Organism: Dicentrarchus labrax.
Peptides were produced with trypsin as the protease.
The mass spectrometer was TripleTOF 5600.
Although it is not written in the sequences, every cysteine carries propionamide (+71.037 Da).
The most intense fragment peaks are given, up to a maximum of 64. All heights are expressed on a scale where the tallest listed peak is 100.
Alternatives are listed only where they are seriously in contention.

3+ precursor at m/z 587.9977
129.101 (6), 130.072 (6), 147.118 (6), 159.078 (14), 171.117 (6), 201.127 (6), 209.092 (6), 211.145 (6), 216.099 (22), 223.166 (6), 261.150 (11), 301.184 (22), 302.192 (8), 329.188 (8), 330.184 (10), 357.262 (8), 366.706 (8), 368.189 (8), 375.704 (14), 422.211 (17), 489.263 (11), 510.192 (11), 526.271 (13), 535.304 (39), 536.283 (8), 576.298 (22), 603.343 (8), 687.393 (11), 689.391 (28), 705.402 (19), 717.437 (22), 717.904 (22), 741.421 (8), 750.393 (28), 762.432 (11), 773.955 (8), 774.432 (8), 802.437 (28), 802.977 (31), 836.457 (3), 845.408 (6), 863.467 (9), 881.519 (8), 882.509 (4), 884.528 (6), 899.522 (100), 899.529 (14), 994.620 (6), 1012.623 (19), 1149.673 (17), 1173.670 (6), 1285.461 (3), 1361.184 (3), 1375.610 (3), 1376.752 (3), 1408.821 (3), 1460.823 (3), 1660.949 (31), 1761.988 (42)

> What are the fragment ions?
y4	489.263
y5 +S	576.298
y6 +L	689.391
y8 +PL	899.522
y9 +I	1012.623
y10 +H	1149.673
y14^2+	773.955
y16 +GG	1660.949
b2 +TG	159.078
b3 +G	216.099
b4 +L	329.188
b8	750.393
b8^2+	375.704
b9 +I	863.467
y8-H2O	881.519
y8-NH3	882.509
b5-H2O	368.189
precursor	1761.988
internal IP	211.145

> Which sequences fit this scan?
TGGLGNIHIPLLSDLNK [confident]

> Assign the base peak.
The peak at m/z 899.522 is assigned to y8, which represents the last 8 residues (PLLSDLNK), charge 1+.

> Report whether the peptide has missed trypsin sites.
There are none.

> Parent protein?
Thioredoxin-dependent peroxide reductase, mitochondrial (A0A8C4GLM6), residues 138 to 154 (not unique: other genes encoding it, 2).